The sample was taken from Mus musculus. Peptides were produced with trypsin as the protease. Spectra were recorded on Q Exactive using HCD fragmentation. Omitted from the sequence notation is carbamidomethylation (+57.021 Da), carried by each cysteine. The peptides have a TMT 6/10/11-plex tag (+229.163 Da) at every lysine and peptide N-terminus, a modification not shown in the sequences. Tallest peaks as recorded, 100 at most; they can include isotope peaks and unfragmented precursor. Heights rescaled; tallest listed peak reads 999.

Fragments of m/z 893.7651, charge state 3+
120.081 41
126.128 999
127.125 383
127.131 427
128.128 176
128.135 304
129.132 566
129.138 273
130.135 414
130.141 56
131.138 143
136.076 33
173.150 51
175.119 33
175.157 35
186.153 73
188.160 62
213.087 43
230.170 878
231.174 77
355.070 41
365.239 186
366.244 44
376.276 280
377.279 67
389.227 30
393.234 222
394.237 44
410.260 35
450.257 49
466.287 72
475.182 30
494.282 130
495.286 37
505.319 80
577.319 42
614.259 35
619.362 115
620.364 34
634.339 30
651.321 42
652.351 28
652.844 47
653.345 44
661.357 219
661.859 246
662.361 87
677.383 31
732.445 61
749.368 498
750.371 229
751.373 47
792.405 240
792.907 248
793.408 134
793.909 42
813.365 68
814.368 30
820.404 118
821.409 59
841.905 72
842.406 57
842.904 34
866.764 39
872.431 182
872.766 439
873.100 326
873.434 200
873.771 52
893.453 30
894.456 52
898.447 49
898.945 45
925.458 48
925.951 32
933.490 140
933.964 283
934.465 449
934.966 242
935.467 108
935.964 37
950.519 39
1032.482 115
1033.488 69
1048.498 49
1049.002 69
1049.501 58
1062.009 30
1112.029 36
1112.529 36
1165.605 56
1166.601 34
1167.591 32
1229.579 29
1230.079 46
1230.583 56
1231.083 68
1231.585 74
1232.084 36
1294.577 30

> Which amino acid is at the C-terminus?
Lysine, i.e. K.

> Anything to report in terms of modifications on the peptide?
Yes, list oxidation on M3 and dioxidation on W14.

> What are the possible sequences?
YTM[Oxidation]GDAPDFDRSQW[Dioxidation]LNEK
Conf.: 90%

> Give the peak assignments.
126.128,tag reporter
230.170,whole tag
129.132,tag reporter
749.368,b5-64
934.465,y13^2 M+1
872.766,prec-64^3 M+1
127.131,tag reporter
130.135,tag reporter
127.125,tag reporter
873.100,prec-64^3 M+2
128.135,tag reporter
933.964,y13^2
376.276,y1
129.138,tag reporter
792.907,y10^2 M+1
661.859,y8^2 M+1
934.966,y13^2 M+2
792.405,y10^2
750.371,b5-64 M+1
393.234,b1
661.357,y8^2
873.434,prec-64^3 M+3
365.239,a1
872.431,prec-64^3
128.128,tag reporter
131.138,tag reporter
933.490,y5-17
793.408,y10^2 M+2
494.282,b2
820.404,b6-64
619.362,y3
1032.482,b8-64
935.467,y13^2 M+3
662.361,y8^2 M+2
505.319,y2
231.174,whole tag M+1
466.287,a2
1033.488,b8-64 M+1
813.365,b5
377.279,y1 M+1
732.445,y4
821.409,b6-64 M+1
130.141,tag reporter
1165.605,y7
898.447,y12^2
925.458,y13-17^2
751.373,b5-64 M+2
652.844,y8-17^2
898.945,y12^2 M+1
366.244,a1 M+1
394.237,b1 M+1
653.345,y8-17^2 M+1
577.319,b3-64
793.909,y10^2 M+3
120.081,immonium F
950.519,y5
495.286,b2 M+1
1166.601,y7 M+1
620.364,y3 M+1
136.076,immonium Y
925.951,y13-17^2 M+1
634.339,b4-64
475.182,int. PDFD
814.368,b5 M+1
1294.577,b10-64
652.351,y8-18^2

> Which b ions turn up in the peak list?
b1, b2 and b5.

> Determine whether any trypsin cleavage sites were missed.
1 (after R11).